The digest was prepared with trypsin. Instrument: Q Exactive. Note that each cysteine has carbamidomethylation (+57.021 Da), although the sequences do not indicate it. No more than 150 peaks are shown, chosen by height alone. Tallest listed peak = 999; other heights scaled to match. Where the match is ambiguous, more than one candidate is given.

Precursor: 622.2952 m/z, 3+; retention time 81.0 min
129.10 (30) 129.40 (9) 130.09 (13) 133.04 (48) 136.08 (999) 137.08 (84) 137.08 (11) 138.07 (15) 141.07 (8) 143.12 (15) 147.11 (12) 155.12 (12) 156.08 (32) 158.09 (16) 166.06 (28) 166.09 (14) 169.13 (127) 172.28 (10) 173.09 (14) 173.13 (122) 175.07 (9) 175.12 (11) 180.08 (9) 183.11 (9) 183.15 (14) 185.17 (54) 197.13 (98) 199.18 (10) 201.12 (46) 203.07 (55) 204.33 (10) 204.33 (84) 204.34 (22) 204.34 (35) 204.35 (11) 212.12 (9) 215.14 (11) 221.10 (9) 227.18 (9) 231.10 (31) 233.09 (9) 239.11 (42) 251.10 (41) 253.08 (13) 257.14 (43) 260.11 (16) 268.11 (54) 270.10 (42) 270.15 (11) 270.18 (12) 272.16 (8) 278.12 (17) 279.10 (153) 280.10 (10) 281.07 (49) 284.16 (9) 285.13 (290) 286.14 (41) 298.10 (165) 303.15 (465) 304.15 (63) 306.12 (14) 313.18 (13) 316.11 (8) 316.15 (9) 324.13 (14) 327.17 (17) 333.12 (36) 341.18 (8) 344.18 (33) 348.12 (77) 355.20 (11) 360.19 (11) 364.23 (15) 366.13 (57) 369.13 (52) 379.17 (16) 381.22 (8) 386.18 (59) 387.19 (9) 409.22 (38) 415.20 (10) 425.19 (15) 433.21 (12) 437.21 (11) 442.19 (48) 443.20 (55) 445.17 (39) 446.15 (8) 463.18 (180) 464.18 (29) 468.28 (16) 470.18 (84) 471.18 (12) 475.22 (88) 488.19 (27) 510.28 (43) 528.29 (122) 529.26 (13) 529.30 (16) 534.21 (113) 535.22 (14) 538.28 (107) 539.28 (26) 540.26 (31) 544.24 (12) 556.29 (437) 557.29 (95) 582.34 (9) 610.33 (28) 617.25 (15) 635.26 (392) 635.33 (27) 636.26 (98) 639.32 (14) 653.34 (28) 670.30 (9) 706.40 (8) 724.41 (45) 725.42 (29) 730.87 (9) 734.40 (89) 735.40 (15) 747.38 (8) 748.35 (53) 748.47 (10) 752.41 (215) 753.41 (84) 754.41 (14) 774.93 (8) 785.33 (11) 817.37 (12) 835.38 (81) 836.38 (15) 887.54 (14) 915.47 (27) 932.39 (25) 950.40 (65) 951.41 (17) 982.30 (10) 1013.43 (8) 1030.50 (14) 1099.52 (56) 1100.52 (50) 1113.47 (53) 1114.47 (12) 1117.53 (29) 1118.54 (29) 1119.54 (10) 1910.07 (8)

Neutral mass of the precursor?
1863.864 Da [(m/z − 1.00728) × 3].

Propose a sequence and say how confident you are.
#1 FHTGLPVYDSITACHF - 0.99

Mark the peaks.
C(cam) immonium: 133.04
Y immonium: 136.08
Y immonium isotope: 137.08
y1: 166.09
int PV-CO: 169.13
int TA: 173.09
int SI-CO: 173.13
int DS-CO: 175.07
int SI-H2O: 183.11
int PV: 197.13
int SI: 201.12
int DS: 203.07
int IT: 215.14
int HT-H2O: 221.10
int HT: 239.11
int YD-CO: 251.10
a2: 257.14
int CH-CO: 270.10
int TGL: 272.16
int YD: 279.10
int YD isotope: 280.10
b2: 285.13
b2 isotope: 286.14
int CH: 298.10
y2: 303.15
y2 isotope: 304.15
int DSI: 316.15
b6++: 327.17
int TAC: 333.12
int YDS-H2O: 348.12
int PVY: 360.19
int YDS: 366.13
int ACH: 369.13
b3: 386.18
b3 isotope: 387.19
int HTGL: 409.22
b4-H2O: 425.19
b4: 443.20
y3-H2O: 445.17
y3: 463.18
y3 isotope: 464.18
int TACH: 470.18
int TACH isotope: 471.18
int PVYD: 475.22
a5: 528.29
a5 isotope: 529.30
y4: 534.21
y4 isotope: 535.22
b5-H2O: 538.28
b5-H2O isotope: 539.28
b5: 556.29
b5 isotope: 557.29
y5-H2O: 617.25
y5: 635.26
b6-H2O: 635.33
y5 isotope: 636.26
b6: 653.34
a7: 724.41
a7 isotope: 725.42
b7-H2O: 734.40
b7-H2O isotope: 735.40
y6: 748.35
b7: 752.41
b7 isotope: 753.41
b7 2nd isotope: 754.41
y7-H2O: 817.37
y7: 835.38
y7 isotope: 836.38
b8: 915.47
y8-H2O: 932.39
y8: 950.40
y8 isotope: 951.41
b9: 1030.50
b10-H2O: 1099.52
b10-H2O isotope: 1100.52
y9: 1113.47
y9 isotope: 1114.47
b10: 1117.53
b10 isotope: 1118.54
b10 2nd isotope: 1119.54

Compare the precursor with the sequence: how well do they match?
theoretical_mz=622.2944; error=+1.3 ppm.

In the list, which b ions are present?
b2, b3, b4, b5, b6, b7, b8, b9 and b10.

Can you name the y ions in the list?
y1, y2, y3, y4, y5, y6, y7, y8 and y9.

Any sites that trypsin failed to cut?
It has none.